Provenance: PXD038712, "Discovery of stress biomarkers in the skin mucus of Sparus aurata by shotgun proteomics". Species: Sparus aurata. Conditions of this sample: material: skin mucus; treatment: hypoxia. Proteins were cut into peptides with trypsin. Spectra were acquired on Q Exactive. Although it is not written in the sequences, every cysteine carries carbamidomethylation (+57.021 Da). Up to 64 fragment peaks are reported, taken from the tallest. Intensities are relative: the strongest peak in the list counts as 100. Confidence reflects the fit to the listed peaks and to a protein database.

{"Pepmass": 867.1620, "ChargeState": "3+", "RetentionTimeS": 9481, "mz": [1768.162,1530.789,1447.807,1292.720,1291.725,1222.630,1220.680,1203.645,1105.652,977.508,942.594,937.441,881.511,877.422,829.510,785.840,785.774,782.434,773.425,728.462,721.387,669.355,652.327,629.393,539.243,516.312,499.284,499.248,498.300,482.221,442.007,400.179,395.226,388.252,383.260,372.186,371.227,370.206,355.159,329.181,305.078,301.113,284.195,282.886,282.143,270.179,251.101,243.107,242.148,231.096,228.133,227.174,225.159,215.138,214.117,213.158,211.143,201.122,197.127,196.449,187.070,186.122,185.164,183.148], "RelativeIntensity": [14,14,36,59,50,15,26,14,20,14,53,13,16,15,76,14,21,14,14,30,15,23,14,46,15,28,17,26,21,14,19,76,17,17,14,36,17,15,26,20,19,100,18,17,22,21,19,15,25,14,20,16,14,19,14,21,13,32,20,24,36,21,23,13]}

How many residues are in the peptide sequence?
Peptide length = 25 residues.

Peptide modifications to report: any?
No, there is none to report.

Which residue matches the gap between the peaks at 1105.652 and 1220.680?
The difference is 115.028, which corresponds to aspartate (D), residue mass 115.027.

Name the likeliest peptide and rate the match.
DANVVGILVGTLGVADYLTVIQQLK (very high, 99%)

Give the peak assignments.
| m/z | ion |
|---|---|
| 185.164 | internal LV-CO |
| 186.122 | internal NV-CO |
| 187.070 | b2 |
| 197.127 | internal TL-H2O |
| 201.122 | internal TV |
| 213.158 | internal LV |
| 214.117 | internal NV |
| 215.138 | internal TL |
| 227.174 | internal IL |
| 228.133 | internal GVA |
| 242.148 | internal IQ |
| 270.179 | internal VGI |
| 284.195 | internal GIL |
| 301.113 | b3 |
| 329.181 | internal GTLG |
| 370.206 | internal IQQ |
| 371.227 | y3-NH3 |
| 372.186 | a4 |
| 383.260 | internal VGIL |
| 388.252 | y3 |
| 400.179 | b4 |
| 482.221 | b5-NH3 |
| 498.300 | y4-H2O |
| 499.248 | b5 |
| 499.284 | y4-NH3 |
| 516.312 | y4 |
| 539.243 | b6-NH3 |
| 629.393 | y5 |
| 652.327 | b7-NH3 |
| 669.355 | b7 |
| 728.462 | y6 |
| 782.434 | b8 |
| 829.510 | y7 |
| 881.511 | b9 |
| 942.594 | y8 |
| 1105.652 | y9 |
| 1203.645 | y10-NH3 |
| 1220.680 | y10 |
| 1291.725 | y11 |
| 1292.720 | y11 M+1 |
| 1447.807 | y13 |